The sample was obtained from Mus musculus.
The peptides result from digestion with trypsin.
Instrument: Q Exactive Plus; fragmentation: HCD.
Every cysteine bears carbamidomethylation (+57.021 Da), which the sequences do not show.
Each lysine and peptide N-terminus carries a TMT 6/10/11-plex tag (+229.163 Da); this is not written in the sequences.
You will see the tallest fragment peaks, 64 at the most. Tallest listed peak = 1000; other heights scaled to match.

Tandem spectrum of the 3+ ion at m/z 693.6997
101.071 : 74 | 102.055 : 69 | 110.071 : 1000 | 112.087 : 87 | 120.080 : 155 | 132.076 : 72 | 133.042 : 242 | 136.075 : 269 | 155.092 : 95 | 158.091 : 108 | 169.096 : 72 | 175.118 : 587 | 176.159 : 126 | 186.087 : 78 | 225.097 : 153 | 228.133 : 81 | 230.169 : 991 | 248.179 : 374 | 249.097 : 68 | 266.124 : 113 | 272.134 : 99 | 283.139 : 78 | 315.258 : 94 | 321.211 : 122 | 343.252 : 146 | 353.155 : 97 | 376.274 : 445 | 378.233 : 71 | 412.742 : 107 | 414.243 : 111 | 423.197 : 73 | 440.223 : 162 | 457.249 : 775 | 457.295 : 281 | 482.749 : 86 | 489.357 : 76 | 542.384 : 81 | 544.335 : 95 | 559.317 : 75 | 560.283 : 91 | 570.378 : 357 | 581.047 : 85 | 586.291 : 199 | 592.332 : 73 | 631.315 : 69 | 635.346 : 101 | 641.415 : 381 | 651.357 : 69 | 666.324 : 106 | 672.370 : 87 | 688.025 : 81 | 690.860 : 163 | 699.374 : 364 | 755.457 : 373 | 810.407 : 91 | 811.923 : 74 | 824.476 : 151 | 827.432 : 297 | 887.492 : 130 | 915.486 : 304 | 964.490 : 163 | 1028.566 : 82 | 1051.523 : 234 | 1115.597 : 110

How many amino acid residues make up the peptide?
16 residues in total.

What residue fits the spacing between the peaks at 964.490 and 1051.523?
The match is serine (S): gap 87.033, residue mass 87.032.

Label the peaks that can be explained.
175.118 (y1), 457.249 (y4), 586.291 (y5), 699.374 (y6), 827.432 (y7), 964.490 (y8), 482.749 (y8 2+), 1051.523 (y9), 343.252 (b1), 457.295 (b2), 570.378 (b3), 641.415 (b4), 755.457 (b5), 915.486 (b6), 1028.566 (b7), 1115.597 (b8), 690.860 (b10 2+), 811.923 (b12 2+), 158.091 (y1-NH3), 272.134 (y2-NH3), 440.223 (y4-NH3), 810.407 (y7-NH3), 315.258 (a1), 542.384 (a3), 887.492 (a6), 688.025 (parent-NH3 3+), 169.096 (PA internal), 186.087 (AN internal), 225.097 (SH internal), 228.133 (NL internal), 266.124 (HQ internal), 283.139 (PAN internal), 353.155 (SHQ internal), 101.071 (imm. Q), 102.055 (imm. E), 110.071 (imm. H), 112.087 (imm. R-NH3), 133.042 (imm. C(cam)), 230.169 (tag ion)

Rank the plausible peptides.
INLANCISHQIEPANR (99%)